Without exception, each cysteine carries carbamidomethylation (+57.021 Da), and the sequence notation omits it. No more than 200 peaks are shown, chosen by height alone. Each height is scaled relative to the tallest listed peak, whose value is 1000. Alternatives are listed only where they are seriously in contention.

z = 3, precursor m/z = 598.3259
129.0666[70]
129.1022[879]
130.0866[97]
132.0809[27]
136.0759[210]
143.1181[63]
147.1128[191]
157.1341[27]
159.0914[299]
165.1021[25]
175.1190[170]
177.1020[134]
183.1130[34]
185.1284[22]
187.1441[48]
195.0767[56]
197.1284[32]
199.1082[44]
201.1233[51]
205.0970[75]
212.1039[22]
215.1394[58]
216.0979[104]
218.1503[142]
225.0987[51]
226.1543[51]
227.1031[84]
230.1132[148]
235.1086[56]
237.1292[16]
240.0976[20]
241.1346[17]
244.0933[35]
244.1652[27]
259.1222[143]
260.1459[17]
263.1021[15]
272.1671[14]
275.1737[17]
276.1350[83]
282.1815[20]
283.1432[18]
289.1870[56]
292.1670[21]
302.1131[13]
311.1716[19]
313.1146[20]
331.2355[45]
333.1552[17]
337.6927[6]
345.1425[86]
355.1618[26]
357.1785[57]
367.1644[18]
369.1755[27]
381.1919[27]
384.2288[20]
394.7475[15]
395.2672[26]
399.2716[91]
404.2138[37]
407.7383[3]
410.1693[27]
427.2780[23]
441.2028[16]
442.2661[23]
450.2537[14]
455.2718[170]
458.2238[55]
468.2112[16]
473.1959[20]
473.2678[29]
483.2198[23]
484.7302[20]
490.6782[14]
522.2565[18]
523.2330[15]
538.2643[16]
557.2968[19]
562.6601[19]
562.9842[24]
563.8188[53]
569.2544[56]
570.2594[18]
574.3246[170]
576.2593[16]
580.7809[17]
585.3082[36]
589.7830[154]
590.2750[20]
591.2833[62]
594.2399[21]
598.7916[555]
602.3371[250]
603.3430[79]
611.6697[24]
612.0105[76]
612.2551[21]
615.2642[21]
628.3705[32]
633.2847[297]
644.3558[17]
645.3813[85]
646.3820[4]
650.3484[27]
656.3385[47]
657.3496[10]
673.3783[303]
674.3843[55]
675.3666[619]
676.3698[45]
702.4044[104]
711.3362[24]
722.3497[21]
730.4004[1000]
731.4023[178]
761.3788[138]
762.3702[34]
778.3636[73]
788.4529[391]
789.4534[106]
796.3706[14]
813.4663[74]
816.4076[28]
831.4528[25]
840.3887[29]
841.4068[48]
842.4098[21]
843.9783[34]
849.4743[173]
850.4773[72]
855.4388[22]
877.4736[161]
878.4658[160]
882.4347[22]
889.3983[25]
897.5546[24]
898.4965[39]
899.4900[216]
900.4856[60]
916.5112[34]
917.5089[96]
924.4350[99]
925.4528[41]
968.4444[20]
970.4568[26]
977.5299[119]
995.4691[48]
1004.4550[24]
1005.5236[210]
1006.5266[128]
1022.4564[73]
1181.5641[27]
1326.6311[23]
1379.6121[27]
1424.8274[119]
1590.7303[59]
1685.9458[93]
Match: RLNAFAGFQITNELAK, 0.99
Molecular formula: C81H129N23O23
Calculated mass: 1791.9632 Da
Explained intensity: 52%
Bonds covered: 11 of 15
Taxon: Sordaria macrospora
Observed mass: 1791.956 Da
Order taken from the database: R1-A4, N12-E13
Peak labels:
m/z 129.10: y1-18
m/z 130.09: y1-17
m/z 147.11: y1
m/z 201.12: y2-17
m/z 218.15: y2
m/z 276.14: int FAG
m/z 331.24: y3
m/z 333.16: int NAF
m/z 345.14: int TNE
m/z 357.18: int NEL
m/z 427.28: a4
m/z 442.27: y4-18
m/z 455.27: b4
m/z 458.22: int ITNE
m/z 557.30: y5-17
m/z 574.32: y5
m/z 585.31: b5-17
m/z 602.34: b5
m/z 603.34: b5 M+1
m/z 645.38: a6
m/z 646.38: a6 M+1
m/z 673.38: b6
m/z 674.38: b6 M+1
m/z 675.37: y6
m/z 676.37: y6 M+1
m/z 702.40: a7
m/z 730.40: b7
m/z 731.40: b7 M+1
m/z 788.45: y7
m/z 789.45: y7 M+1
m/z 849.47: a8
m/z 850.48: a8 M+1
m/z 877.47: b8
m/z 898.50: y8-18
m/z 899.49: y8-17
m/z 900.49: y8-17 M+1
m/z 916.51: y8
m/z 977.53: a9
m/z 1005.52: b9
m/z 1006.53: b9 M+1

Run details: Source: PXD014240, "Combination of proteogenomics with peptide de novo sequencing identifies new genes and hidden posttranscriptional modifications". The sample analysed here came from Sordaria macrospora. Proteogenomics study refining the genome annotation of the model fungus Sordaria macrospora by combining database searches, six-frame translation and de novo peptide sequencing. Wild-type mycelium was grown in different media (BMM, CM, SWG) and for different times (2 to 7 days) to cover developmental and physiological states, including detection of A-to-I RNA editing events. Sample details: strain: R19027 (wild type); genotype: wild type; genome: PRJNA391581; material: mycelium; time: 7 days; medium: BMM liquid medium; method: trypsin digestion, pH 8. The protease used was trypsin.